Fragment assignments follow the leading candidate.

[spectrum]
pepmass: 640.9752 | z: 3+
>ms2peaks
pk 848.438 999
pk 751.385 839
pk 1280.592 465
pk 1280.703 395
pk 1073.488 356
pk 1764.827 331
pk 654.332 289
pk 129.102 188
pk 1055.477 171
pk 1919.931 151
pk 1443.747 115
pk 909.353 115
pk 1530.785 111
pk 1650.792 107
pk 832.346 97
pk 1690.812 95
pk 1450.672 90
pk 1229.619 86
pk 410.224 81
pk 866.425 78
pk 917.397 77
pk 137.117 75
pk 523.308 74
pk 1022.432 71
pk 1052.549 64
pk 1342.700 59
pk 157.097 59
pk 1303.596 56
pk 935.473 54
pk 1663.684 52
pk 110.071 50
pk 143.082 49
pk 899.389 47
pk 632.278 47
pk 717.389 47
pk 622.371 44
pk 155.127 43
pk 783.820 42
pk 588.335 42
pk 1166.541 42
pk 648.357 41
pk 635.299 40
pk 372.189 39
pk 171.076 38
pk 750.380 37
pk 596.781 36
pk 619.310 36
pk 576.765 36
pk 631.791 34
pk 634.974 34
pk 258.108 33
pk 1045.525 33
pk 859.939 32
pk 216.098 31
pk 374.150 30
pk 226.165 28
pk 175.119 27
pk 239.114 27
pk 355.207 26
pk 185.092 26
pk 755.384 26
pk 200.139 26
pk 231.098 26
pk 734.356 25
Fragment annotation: {"110.071": "immonium H", "129.102": "a(2)", "137.117": "y(1)-H2O", "155.127": "y(1)", "157.097": "b(2)", "185.092": "SP internal", "216.098": "NT internal", "372.189": "b(4)", "576.765": "b(11)-H2O++", "634.974": "prec-H2O+++", "635.299": "prec-NH3+++", "654.332": "y(6)", "734.356": "y(7)-NH3", "751.385": "y(7)", "755.384": "b(7)", "848.438": "y(8)", "935.473": "y(9)", "1055.477": "b(10)-H2O", "1073.488": "b(10)", "1166.541": "y(11)", "1303.596": "y(12)", "1450.672": "y(13)", "1650.792": "y(15)", "1764.827": "y(16)"}
Top candidate: GVNTVFHC(+57.02)ASPPPSSNNK(+8.01), probability 99%
Share of listed intensity explained: 57%
Bonds covered: 11 of 17
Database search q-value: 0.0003
Protein match: Sterol-4-alpha-carboxylate 3-dehydrogenase, decarboxylating (NSDHL, Q15738)
Protein positions: 97-114
Protein's organism: Homo sapiens
Observed mass: 1919.904 Da
Stretches of unproven order: G1-V2, C8-A9, P13-N17

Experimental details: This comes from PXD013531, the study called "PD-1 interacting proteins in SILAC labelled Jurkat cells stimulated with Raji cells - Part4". The sample analysed here came from Homo sapiens. Experimental condition: strain: Jurkat T cells with heavy-labelled Raji B cells; material: PD-1-OST affinity-purified complexes from cell lysate; extract: Strep-Tactin affinity purification. Digested with trypsin. Instrument for these spectra: Orbitrap Fusion Lumos. The software merged each recognised isotope cluster into one peak at charge 1.